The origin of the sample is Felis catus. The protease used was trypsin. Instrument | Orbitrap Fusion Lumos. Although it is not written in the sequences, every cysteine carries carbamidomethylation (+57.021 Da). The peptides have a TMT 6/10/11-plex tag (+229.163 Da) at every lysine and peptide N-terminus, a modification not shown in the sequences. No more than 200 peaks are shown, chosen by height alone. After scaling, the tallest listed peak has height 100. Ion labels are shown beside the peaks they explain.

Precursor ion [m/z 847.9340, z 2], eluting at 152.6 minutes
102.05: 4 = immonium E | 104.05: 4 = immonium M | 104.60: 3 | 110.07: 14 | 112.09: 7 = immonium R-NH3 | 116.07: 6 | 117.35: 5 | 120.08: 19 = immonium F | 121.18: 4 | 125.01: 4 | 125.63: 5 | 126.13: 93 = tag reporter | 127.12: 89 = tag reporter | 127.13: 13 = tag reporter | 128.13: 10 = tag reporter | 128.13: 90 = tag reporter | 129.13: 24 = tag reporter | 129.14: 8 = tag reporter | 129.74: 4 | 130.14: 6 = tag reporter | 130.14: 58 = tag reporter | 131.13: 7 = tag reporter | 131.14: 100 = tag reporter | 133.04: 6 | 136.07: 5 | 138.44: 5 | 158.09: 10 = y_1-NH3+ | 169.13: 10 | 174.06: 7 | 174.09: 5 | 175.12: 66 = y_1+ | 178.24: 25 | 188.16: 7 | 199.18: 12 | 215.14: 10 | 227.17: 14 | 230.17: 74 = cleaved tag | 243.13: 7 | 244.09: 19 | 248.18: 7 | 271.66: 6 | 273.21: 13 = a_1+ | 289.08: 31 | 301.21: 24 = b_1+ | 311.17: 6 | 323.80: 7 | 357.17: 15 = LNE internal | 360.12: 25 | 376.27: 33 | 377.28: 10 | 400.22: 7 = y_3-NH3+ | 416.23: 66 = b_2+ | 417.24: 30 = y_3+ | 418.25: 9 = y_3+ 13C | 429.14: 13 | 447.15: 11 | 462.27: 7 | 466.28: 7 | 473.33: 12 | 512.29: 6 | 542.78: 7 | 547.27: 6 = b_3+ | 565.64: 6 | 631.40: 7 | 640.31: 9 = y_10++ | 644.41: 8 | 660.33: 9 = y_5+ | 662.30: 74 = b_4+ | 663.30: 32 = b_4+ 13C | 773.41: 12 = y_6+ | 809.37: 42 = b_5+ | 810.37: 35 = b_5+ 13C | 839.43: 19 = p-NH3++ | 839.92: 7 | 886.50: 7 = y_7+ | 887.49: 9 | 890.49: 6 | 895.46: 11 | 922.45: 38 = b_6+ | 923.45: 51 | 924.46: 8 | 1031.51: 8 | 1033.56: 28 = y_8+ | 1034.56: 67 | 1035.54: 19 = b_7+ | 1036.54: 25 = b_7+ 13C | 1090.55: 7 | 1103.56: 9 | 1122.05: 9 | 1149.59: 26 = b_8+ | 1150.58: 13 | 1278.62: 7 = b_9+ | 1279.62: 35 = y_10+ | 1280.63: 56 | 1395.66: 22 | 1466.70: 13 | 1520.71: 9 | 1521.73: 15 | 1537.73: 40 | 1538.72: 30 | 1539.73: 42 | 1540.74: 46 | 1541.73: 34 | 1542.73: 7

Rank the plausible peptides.
ADMDFLLNELER (confidence 0.99)

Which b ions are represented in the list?
b1, b2, b3, b4, b5, b6, b7, b8 and b9.

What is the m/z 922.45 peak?
m/z 922.45 = b_6+; the first 6 residues (ADMDFL), charge 1+.